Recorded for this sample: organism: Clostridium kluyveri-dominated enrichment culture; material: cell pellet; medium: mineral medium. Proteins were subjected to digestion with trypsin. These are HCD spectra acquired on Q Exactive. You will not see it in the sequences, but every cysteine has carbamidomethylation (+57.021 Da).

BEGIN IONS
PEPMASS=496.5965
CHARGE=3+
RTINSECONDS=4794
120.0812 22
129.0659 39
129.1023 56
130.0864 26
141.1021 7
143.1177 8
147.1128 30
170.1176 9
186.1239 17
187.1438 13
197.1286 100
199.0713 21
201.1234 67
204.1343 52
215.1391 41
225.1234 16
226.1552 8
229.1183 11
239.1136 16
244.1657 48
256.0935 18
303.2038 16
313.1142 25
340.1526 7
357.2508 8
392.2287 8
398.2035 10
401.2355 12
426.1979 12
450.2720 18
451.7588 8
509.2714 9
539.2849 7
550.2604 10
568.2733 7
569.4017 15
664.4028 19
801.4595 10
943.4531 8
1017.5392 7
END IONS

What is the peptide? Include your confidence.
EIDIDTHTIFVGK (confidence 99%)

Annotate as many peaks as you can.
ion	m/z
y1-H2O	129.1023
y2	204.1343
a2	215.1391
y1	147.1128
y1-NH3	130.0864
imm(F)	120.0812
y6	664.4028
y4	450.2720
y2-H2O	186.1239
b2-H2O	225.1234
y3	303.2038
y7^2+	401.2355
y7	801.4595
y9^2+	509.2714
y7-H2O^2+	392.2287
y8^2+	451.7588
y9	1017.5392
b3-H2O	340.1526

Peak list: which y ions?
y1, y2, y3, y4, y6, y7, y8 and y9.

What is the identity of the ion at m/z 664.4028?
Identity of m/z 664.4028: y6 - the last 6 residues (TIFVGK), charge 1+.

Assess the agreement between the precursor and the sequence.
Calculation gives m/z 496.5962, hence an error of +0.6 ppm.

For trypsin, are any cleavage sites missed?
Missed cleavages: none.